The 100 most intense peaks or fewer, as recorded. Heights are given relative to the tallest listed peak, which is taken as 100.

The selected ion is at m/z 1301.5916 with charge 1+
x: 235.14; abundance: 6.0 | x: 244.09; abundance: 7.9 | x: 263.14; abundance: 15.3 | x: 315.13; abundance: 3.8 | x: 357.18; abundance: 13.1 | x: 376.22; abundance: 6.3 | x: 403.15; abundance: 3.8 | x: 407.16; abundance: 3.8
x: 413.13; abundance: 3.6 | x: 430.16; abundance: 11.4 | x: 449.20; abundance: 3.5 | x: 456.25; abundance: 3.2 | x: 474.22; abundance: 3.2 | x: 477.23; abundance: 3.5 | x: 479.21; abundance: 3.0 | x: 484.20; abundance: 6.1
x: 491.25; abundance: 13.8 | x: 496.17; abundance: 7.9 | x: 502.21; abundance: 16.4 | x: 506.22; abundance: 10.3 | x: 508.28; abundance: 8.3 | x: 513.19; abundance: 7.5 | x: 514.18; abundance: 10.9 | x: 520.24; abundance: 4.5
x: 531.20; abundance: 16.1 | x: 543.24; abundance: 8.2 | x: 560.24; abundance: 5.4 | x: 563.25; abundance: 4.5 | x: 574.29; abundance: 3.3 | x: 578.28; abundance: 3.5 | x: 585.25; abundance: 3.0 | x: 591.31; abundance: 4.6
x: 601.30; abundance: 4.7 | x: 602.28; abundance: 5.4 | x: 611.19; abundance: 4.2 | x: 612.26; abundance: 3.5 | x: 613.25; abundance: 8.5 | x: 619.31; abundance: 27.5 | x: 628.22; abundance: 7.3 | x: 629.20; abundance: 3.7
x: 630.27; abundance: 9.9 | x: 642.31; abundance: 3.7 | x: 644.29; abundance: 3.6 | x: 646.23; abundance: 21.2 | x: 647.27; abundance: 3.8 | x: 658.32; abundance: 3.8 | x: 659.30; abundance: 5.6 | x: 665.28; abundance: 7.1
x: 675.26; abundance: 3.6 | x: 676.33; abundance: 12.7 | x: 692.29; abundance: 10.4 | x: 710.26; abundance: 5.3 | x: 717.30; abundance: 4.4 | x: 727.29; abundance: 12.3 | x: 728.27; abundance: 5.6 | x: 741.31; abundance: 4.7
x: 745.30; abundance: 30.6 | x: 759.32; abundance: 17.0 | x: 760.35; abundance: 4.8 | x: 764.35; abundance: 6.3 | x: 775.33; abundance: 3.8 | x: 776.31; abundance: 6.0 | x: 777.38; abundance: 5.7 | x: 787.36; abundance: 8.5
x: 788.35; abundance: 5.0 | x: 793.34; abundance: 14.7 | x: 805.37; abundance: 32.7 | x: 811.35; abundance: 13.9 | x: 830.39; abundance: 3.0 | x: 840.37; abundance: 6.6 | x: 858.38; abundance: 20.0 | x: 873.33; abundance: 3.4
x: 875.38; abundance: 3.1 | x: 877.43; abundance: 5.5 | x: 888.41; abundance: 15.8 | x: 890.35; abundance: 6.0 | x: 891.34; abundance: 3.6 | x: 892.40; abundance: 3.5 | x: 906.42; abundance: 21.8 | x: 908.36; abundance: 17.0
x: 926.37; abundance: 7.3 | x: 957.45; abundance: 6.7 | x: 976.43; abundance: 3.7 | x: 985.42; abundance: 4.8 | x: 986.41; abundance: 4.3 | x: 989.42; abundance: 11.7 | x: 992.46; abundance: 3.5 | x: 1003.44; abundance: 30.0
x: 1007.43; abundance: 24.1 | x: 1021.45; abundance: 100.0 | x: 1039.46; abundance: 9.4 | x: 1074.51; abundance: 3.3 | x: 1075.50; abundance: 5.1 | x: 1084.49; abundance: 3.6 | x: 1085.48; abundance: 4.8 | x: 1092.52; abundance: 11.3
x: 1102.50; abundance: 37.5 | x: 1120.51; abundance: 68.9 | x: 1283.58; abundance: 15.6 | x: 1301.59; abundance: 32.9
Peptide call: YVIDQGETDVY (confidence 99%)
Mods: none
Calculated monoisotopic mass: 1300.5823 Da
Observed mass: 1300.584 Da
Stretches of unproven order: Y1-V2
Interpreted peaks:
235.14	a2
244.09	internal DQ
263.14	b2
315.13	internal QGE
357.18	internal IDQ
376.22	b3
403.15	internal GETD
430.16	internal DQGE
456.25	internal VIDQ
479.21	y4-H2O
491.25	b4
591.31	a5
601.30	b5-H2O
602.28	b5-NH3
619.31	b5
658.32	b6-H2O
659.30	b6-NH3
665.28	y6-H2O
676.33	b6
777.38	a7
787.36	b7-H2O
788.35	b7-NH3
793.34	y7-H2O
805.37	b7
811.35	y7
888.41	b8-H2O
906.42	b8
908.36	y8-H2O
926.37	y8
1003.44	b9-H2O
1021.45	b9
1039.46	y9
1092.52	a10
1102.50	b10-H2O
1120.51	b10
1283.58	precursor-H2O
1301.59	precursor

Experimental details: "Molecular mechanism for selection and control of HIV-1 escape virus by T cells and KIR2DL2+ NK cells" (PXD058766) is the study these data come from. Species listed for the study: Homo sapiens and Human immunodeficiency virus 1. Sample details: strain: CD4.221-C*12:02; material: B lymphoblastoid cells; treatment: HIV-1 NL4-3 PolV472A infection; genotype: virus Pol V472A mutant; time: 3 days post infection; extract: HLA class I peptides (W6/32 immunoprecipitation); fraction: even fraction pool. Digestion enzyme: none used. What were the spectra measured on? Q Exactive HF.